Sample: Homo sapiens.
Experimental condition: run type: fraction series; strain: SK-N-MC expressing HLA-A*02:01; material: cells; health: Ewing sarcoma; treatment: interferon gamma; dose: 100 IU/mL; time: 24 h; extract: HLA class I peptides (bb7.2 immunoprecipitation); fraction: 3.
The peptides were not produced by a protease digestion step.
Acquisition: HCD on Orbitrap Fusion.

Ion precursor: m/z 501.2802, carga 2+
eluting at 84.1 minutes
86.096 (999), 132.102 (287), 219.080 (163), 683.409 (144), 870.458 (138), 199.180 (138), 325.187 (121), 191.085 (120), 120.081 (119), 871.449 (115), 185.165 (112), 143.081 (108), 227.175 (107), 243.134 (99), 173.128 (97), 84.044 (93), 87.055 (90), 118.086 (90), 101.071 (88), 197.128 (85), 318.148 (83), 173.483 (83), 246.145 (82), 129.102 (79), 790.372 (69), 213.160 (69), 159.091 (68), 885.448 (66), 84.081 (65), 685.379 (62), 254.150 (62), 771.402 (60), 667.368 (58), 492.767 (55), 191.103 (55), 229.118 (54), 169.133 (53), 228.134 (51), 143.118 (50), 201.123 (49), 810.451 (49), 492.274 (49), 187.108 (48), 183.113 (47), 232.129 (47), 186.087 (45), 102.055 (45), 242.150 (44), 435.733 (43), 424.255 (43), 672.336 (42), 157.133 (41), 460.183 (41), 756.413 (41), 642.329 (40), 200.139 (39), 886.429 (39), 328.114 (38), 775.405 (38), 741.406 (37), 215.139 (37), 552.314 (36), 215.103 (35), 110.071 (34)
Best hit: LLEESIANL [95%]
Mods: none | Calculated monoisotopic mass: 1000.5441 Da | Explained intensity: 42% | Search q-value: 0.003 | Species: Homo sapiens | Observed mass: 1000.546 Da | Order taken from the database: E3-I6
Interpreted peaks: y1 = 132.102, y2 = 246.145, b2 = 227.175, b6 = 685.379, b7 = 756.413, b8 = 870.458, y2-H2O = 228.134, y2-NH3 = 229.118, b6-H2O = 667.368, a2 = 199.180, precursor-H2O^2+ = 492.274, precursor-NH3^2+ = 492.767, E-H2O immonium = 84.044, L/I immonium = 86.096, N immonium = 87.055, E immonium = 102.055